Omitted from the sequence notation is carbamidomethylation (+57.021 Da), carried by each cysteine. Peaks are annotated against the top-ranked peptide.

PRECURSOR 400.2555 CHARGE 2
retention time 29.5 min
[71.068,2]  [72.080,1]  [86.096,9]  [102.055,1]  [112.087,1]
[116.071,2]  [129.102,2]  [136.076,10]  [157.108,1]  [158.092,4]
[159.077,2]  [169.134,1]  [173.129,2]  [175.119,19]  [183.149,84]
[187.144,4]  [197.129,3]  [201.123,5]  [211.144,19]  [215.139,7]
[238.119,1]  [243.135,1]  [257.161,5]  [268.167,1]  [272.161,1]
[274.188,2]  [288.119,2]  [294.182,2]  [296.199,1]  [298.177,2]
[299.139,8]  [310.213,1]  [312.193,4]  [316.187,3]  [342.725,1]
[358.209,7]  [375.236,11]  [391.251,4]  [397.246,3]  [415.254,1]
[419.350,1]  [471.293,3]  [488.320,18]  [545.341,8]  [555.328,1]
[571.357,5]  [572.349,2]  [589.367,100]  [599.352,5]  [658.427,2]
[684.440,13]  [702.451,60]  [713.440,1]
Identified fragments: 589.367: y5 | 183.149: a2 | 702.451: y6 | 211.144: b2 | 175.119: y1 | 488.320: y4 | 684.440: y6-H2O | 375.236: y3 | 86.096: imm L/I | 358.209: y3-NH3 | 215.139: internal-LT | 201.123: internal-TV | 571.357: y5-H2O | 257.161: y2-NH3 | 312.193: b3 | 391.251: precursor-H2O++ | 187.144: internal-LT-CO | 158.092: y1-NH3 | 316.187: internal-TLT | 197.129: internal-LT-H2O | 471.293: y4-NH3 | 294.182: b3-H2O | 298.177: internal-TLT-H2O | 274.188: y2 | 173.129: internal-TV-CO | 112.087: imm R-NH3 | 72.080: imm V | 415.254: internal-TLTV | 342.725: y6-H2O++ | 157.108: y1-H2O
Hits:
1) PLTLTVR (prob. 0.75)
2) PITLTVR (prob. 0.20)
I/L variants: identical fragment masses.

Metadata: Sample from Prevotella intermedia ATCC 25611 = DSM 20706. Recorded for this sample: strain: ATCC 25611. The protein sample was treated with trypsin for digestion. Instrument = Orbitrap Fusion Lumos.